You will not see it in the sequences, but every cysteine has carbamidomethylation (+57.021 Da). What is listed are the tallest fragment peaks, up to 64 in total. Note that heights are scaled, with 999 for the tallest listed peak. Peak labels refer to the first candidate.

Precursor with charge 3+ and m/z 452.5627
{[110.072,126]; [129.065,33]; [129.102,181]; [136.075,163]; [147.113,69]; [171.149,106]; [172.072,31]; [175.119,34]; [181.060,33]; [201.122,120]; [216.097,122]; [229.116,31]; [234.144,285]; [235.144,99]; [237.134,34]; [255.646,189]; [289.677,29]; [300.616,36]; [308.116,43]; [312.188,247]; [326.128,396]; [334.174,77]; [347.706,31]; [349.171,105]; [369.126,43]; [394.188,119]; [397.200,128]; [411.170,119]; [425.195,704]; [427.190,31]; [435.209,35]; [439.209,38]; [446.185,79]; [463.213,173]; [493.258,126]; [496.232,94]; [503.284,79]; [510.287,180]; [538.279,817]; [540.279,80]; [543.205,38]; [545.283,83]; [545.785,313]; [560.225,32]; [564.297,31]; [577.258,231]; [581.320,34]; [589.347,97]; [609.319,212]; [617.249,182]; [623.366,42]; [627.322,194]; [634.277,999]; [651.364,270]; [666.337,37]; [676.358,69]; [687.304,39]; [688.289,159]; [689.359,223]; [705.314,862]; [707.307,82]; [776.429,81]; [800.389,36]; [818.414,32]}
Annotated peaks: y(1)+ (147.113) | y(2)+ (234.144) | y(3)+ (349.171) | y(4)+ (463.213) | y(5)+ (577.258) | y(6)+ (634.277) | y(7)+ (705.314) | b(3)+ (326.128) | b(4)+ (425.195) | b(5)+ (538.279) | b(6)+ (651.364) | y(1)-H2O+ (129.102) | y(4)-NH3+ (446.185) | y(5)-NH3+ (560.225) | y(6)-NH3+ (617.249) | y(7)-H2O+ (687.304) | y(7)-NH3+ (688.289) | y(8)-H2O+ (800.389) | b(3)-H2O+ (308.116) | a(4)+ (397.200) | a(5)+ (510.287) | a(6)+ (623.366) | internal AG (129.065) | internal GN (172.072) | internal HV (237.134) | immonium H (110.072)
Putative IDs:
* GMHVIIAGNNDSK - very strong
Modifications: none; Calculated monoisotopic mass: 1354.6663 Da; Error: -0.0 ppm; Matched intensity: 63%; Species: Homo sapiens; Neutral mass: 1354.666 Da

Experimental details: Origin (species): Homo sapiens. Tandem mass spectra were obtained by HCD.